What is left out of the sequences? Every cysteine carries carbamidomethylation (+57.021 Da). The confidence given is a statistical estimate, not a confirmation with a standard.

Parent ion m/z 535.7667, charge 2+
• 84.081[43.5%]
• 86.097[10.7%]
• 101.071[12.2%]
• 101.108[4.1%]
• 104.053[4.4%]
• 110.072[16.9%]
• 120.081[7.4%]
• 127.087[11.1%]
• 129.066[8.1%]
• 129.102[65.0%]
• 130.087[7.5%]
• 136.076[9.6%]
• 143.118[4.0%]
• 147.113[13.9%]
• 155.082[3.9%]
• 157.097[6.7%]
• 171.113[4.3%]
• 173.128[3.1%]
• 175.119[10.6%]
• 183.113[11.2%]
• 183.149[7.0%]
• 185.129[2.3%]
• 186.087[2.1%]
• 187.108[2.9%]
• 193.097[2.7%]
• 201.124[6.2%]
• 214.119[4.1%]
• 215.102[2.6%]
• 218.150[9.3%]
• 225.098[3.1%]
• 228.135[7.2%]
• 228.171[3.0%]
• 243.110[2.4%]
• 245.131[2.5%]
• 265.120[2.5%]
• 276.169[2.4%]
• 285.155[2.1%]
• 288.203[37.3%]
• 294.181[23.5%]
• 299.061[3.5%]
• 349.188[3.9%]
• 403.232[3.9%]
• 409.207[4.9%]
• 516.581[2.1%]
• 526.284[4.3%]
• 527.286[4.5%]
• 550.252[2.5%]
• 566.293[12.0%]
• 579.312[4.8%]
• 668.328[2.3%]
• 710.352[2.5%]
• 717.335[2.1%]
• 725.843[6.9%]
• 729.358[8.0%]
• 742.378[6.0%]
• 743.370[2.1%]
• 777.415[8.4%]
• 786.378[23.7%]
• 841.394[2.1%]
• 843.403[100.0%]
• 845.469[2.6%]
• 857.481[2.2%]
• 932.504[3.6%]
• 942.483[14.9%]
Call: GAVGGYYDLR
Confidence in the match: 0.99
Calculated monoisotopic mass: 1069.5193 Da | Error: -0.4 ppm | Cleavages seen: 8 of 9 | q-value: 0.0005 | Source protein: Protein-export membrane protein SecF (secF, A0ABX6ED32) | Order not shown by the fragments: G1-A2
Annotation: 86.10 [imm(L/I)] | 101.07 [a2] | 129.07 [b2] | 129.10 [int. VG-28] | 136.08 [imm(Y)] | 143.12 [int. AV-28] | 157.10 [int. VG] | 171.11 [int. AV] | 175.12 [y1] | 214.12 [int. VGG] | 228.14 [b3] | 285.16 [b4] | 288.20 [y2] | 403.23 [y3] | 566.29 [y4] | 729.36 [y5] | 786.38 [y6] | 843.40 [y7]
Likely also present: KVTYGIDFK, charge 2, m/z 535.80; its peaks: 147.11 [y1] | 228.17 [b2] | 294.18 [y2] | 409.21 [y3] | 579.31 [y5] | 742.38 [y6] | 777.42 [b7]

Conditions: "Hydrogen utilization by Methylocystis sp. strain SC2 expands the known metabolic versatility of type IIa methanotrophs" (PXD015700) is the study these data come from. Sample origin: Methylocystis hydrogenophila. The sample: strain: SC2; material: cells. The proteins were cleaved with trypsin. MS instrument: Q Exactive.